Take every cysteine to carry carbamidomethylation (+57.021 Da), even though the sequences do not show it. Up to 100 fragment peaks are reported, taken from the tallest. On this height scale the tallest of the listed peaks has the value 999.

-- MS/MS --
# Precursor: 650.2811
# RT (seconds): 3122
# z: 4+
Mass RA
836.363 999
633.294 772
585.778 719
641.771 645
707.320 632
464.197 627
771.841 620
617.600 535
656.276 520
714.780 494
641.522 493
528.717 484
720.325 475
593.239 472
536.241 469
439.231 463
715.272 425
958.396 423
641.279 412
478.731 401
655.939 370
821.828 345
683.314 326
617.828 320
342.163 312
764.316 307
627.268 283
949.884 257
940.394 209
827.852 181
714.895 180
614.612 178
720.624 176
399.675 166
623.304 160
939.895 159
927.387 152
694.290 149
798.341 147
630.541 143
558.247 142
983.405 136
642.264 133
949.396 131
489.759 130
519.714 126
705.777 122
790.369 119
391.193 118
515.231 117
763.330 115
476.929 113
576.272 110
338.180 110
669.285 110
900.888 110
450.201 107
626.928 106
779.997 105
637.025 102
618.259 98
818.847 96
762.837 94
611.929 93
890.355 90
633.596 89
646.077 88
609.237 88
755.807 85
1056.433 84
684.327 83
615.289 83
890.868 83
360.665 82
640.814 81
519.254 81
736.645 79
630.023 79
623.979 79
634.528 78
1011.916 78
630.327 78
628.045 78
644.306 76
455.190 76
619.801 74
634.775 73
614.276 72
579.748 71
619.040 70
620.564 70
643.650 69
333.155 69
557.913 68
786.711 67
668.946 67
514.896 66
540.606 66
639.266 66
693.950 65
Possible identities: {"THVTPM[Oxidation]DEEENEVN[Deamidated]HVSGGQESR": "95%"}
PTMs: oxidation on M6 and deamidation on N14; Precursor error: +0.7 ppm; Intensity explained: 68%; Cleavages seen: 16 of 22; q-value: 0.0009; Protein: WD repeat-containing protein 48 (Wdr48, Q8BH57); Residues: 477-499; Taxon: Mus musculus; Stretches of unproven order: T1-V3, P5-M6, N11-E12, E21-R23
Fragment assignments:
y3: 391.19
y4: 519.25
y5: 576.27
y6: 633.29
y7: 720.33
y7++: 360.67
y9++: 478.73
y10++: 536.24
y11++: 585.78
y13++: 707.32
y14++: 771.84
y14+++: 514.90
y15++: 836.36
y15+++: 557.91
y16++: 900.89
y17++: 958.40
y17+++: 639.27
y19+++: 720.62
b3: 338.18
b4: 439.23
b6: 683.31
b6++: 342.16
b7: 798.34
b7++: 399.68
b8: 927.39
b8++: 464.20
b9: 1056.43
b9++: 528.72
b10++: 593.24
b12++: 714.78
b13++: 764.32
b14++: 821.83
b15++: 890.36
b16++: 939.90
b16+++: 626.93
b17++: 983.41
b17+++: 655.94
b18++: 1011.92
b19+++: 693.95
b20+++: 736.65
y6-H2O: 615.29
y14-H2O++: 762.84
y14-NH3++: 763.33
y15-NH3++: 827.85
y17-H2O++: 949.40
y17-NH3++: 949.88
b6-H2O++: 333.16
b8-H2O++: 455.19
b9-H2O++: 519.71
b12-H2O++: 705.78
b13-NH3++: 755.81
y14+++ isotope: 515.23
b17+++ isotope: 656.28
b19+++ isotope: 694.29
b16++ isotope: 940.39

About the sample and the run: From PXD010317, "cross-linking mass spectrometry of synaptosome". This sample is of Mus musculus origin. Sample details: run type: fraction series; strain: C57BL/6; material: hippocampus; extract: synaptosome fraction; treatment: DSSO cross-linking; fraction: SCX fraction 17. The digesting enzyme was trypsin. Spectra from LTQ Orbitrap Elite, fragmentation method CID.